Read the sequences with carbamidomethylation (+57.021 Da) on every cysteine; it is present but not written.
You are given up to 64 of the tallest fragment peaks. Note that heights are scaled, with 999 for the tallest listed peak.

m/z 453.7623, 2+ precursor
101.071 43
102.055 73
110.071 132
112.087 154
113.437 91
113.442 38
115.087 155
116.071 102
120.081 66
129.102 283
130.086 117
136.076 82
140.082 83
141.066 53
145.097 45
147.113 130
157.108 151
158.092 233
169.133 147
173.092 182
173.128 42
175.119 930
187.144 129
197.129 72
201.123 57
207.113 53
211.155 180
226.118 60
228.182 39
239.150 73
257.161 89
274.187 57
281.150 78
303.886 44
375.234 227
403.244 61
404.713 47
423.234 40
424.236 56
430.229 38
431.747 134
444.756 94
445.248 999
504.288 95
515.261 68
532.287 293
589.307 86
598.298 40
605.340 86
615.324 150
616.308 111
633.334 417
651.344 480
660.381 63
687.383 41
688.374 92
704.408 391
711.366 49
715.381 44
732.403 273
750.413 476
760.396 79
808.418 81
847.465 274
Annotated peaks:
175.119,y(1)+ +R
274.187,y(2)+ +V
375.234,y(3)+ +T
651.344,y(5)+ +FE
750.413,y(6)+ +V
403.244,b(3)+ +RVF
532.287,b(4)+ +E
633.334,b(5)+ +T
732.403,b(6)+ +V
157.108,y(1)-H2O+
158.092,y(1)-NH3+
257.161,y(2)-NH3+
239.150,b(2)-NH3+
515.261,b(4)-NH3+
615.324,b(5)-H2O+
616.308,b(5)-NH3+
715.381,b(6)-NH3+
228.182,a(2)+
605.340,a(5)+
704.408,a(6)+
444.756,precursor-H2O++
445.248,precursor-NH3++
173.128,int(TV-CO)
201.123,int(TV)
102.055,Imm-E
112.087,Imm-R-NH3
120.081,Imm-F
Candidate: RVFETVR 99%
Modified residues: none
Error: +1.9 ppm
Share of listed intensity explained: 64%
Protein match: Trafficking kinesin-binding protein 1 (TRAK1, Q9UPV9)
Protein's organism: Homo sapiens
Observed mass: 905.510 Da
Residues the ladder does not order: none

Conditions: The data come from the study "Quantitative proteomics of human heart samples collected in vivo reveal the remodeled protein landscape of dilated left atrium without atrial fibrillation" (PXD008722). Sample species: Homo sapiens. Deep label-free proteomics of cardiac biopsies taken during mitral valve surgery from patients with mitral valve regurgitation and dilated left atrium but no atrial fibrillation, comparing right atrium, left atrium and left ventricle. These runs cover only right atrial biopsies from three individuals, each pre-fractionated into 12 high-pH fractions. Sample details: material: right atrium biopsy; clinical group: mitral valve regurgitation; fraction: 7. enzyme=trypsin. Instrument used: Q Exactive. Fragmentation used: HCD.